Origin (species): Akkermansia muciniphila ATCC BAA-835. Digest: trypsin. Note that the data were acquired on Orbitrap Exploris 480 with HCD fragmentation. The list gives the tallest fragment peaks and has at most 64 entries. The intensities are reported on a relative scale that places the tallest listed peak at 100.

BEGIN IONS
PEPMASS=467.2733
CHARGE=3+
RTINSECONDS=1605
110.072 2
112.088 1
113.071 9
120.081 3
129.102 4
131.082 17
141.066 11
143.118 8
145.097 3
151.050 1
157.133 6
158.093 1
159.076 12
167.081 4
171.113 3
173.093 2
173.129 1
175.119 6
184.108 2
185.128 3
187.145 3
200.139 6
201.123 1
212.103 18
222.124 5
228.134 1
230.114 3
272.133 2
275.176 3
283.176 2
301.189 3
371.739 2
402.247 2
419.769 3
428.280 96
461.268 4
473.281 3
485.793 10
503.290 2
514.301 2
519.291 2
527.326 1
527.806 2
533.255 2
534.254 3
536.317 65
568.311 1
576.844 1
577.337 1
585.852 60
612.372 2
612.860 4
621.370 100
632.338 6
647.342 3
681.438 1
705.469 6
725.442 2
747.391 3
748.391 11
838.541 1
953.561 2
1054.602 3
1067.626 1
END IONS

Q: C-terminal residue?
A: Arginine, i.e. R.

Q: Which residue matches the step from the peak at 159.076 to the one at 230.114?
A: For a gap of 71.038, the match is alanine (A), with residue mass 71.037.

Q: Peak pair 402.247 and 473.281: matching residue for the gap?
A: The difference is 71.034, which corresponds to alanine (A), residue mass 71.037.

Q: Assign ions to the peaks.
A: 175.119 is y1+; 402.247 is y3+; 473.281 is y4+; 371.739 is y6++; 428.280 is y7++; 485.793 is y8++; 536.317 is y9++; 585.852 is y10++; 621.370 is y11++; 159.076 is b2+; 230.114 is b3+; 158.093 is y1-NH3+; 272.133 is y2-NH3+; 725.442 is y6-NH3+; 419.769 is y7-NH3++; 953.561 is y8-NH3+; 1054.602 is y9-NH3+; 527.806 is y9-NH3++; 576.844 is y10-H2O++; 577.337 is y10-NH3++; 612.860 is y11-NH3++; 141.066 is b2-H2O+; 212.103 is b3-H2O+; 131.082 is a2+; 461.268 is precursor-H2O+++; 143.118 is AV-CO internal; 145.097 is TA-CO internal; 157.133 is LA-CO internal; 171.113 is AV internal; 173.093 is TA internal; 173.129 is VT-CO internal; 185.128 is LA internal; 200.139 is IN-CO internal; 201.123 is VT internal; 228.134 is IN internal; 112.088 is immonium R-NH3

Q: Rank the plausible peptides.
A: GTAVTDIRLAINR
Chance of being right: 0.99

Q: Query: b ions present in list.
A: b2 and b3.

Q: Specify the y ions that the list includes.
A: y1, y3, y4, y6, y7, y8, y9, y10 and y11.

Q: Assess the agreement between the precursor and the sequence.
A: theoretical_mz=467.2720; error=+2.7 ppm.

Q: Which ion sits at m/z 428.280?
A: The identity of the m/z 428.280 peak is y7++: the last 7 residues (IRLAINR), charge 2+.